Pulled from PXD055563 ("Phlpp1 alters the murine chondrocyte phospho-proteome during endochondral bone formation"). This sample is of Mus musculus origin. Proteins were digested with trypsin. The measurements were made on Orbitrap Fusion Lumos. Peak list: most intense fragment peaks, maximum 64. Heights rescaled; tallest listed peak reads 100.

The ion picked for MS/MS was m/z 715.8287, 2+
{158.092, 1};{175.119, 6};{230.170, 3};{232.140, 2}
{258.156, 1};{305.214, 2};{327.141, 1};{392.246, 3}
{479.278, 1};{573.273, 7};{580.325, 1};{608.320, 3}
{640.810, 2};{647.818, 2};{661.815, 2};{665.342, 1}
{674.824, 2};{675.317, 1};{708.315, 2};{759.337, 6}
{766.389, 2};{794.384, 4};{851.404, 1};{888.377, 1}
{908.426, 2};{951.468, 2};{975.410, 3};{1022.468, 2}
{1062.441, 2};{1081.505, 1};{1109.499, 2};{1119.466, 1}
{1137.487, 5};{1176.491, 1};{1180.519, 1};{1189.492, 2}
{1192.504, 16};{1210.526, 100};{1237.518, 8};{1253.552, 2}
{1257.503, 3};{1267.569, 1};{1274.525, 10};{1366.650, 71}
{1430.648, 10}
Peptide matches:
1) [+304.2071]-SSEGEGGNSM[+15.9949]R: 90%
PTMs: a TMTpro tag on the N-terminus and oxidation on M10; Molecular formula: C48[13C]7H92N16[15N]2O24S; Calculated mass: 1429.6428 Da; Explained intensity: 20%; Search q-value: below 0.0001; Protein: 55 kDa erythrocyte membrane protein (Mpp1, P70290); Protein positions: 5-15; Taxon: Mus musculus; Observed mass: 1429.643 Da; Order taken from the database: none
Marked peaks: y1-NH3 (158.09), y1 (175.12), y2-CH4SO (258.16), cleaved tag (305.21), b1 (392.25), b2 (479.28), y6-CH4SO (573.27), a3 (580.33), b3 (608.32), b4 (665.34), y8-CH4SO (759.34), a5 (766.39), b5 (794.38), b6 (851.40), y9-CH4SO (888.38), b7 (908.43), y10-CH4SO (975.41), b8 (1022.47), a9 (1081.51), b9 (1109.50), precursor (1430.65)